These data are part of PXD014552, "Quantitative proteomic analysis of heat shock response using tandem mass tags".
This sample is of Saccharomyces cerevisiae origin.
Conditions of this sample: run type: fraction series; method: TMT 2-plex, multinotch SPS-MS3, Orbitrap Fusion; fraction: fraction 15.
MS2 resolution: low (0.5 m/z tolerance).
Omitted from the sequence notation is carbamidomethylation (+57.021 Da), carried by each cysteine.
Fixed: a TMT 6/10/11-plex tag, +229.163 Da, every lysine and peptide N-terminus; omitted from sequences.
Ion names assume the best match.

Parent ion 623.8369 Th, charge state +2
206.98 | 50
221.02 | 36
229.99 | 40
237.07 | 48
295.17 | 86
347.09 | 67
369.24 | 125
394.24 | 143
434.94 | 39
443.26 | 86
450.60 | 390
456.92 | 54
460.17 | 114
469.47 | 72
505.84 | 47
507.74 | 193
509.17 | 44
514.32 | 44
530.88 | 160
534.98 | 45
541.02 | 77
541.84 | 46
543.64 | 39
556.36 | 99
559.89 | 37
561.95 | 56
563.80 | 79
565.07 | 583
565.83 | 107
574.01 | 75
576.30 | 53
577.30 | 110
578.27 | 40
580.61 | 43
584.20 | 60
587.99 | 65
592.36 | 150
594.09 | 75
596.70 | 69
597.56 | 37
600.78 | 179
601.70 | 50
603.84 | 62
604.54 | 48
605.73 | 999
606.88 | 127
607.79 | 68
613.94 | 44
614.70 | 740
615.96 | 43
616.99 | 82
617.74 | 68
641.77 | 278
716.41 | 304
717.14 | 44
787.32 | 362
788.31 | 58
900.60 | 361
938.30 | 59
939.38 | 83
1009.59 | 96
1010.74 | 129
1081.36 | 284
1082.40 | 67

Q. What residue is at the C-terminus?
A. V = valine.

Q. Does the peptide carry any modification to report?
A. No, none.

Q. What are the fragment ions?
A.
  614.70 prec-H2O 2+
  787.32 b6
  900.60 b7
  716.41 b5
  460.17 y4
  443.26 y4-NH3
  616.99 b4
  347.09 y3
  788.31 b6 M+1

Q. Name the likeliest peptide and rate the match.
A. GAVCVALNDV
Confidence: firm